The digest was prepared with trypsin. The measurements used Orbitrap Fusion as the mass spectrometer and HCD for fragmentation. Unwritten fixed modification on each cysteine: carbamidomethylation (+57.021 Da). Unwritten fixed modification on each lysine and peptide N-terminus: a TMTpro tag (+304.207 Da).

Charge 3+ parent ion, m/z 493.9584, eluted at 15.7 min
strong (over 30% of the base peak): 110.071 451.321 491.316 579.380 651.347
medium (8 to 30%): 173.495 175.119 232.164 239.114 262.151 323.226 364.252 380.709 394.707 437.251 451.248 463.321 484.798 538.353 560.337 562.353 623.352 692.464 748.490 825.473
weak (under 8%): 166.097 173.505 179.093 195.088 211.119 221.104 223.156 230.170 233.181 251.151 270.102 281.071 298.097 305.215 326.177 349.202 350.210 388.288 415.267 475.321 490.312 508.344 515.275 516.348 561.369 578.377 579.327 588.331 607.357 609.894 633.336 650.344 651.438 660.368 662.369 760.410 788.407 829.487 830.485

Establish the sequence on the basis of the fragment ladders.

Neutral mass 1478.853 Da (precursor m/z 493.9584, 3+).

y series, C-terminal end first, starting from the mass of water plus a proton (19.018):
y1 451.321: +432.303 = K(+304.21)
y2 579.380: +128.059 = Q
y3 692.464: +113.084 = L/I
Taking the last y ion from MH+ leaves 787.40 = a gap, left open

b ions read from the N-terminal end; the starting point is a proton (1.007):
b2 491.316: +490.309 = tentatively S + V, after taking off the terminal +304.21, order unknown
b3 651.347: +160.031 = C(+57.02)
b4 788.407: +137.060 = H
Beyond the last b ion, up to the whole peptide (MH+, less water): 673.44 = a gap, left open

Putting the steps together: <490.309>CHLQK. This is not a full sequence. Mass does not tell L from I, so L stands for either.

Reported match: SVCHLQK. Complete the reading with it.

490.309: (tmtpro)-SV, 490.308 by calculation
Peptide mass: 1478.852 Da (calculated).

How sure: 0.99
Peaks accounted for: immonium H 110.07; internal-HL-CO 223.16; internal-HL 251.15; internal-CH-CO 270.10; internal-CH 298.10; whole tag 305.22; a1+ 364.25; b4++ 394.71; y4++ 415.27; b5++ 451.25; y1+ 451.32; a2+ 463.32; b2+ 491.32; b6++ 515.28; y2-H2O+ 561.37; y2-NH3+ 562.35; y2+ 579.38; a3+ 623.35; b3-H2O+ 633.34; b3+ 651.35; y3+ 692.46; a4+ 760.41; b4+ 788.41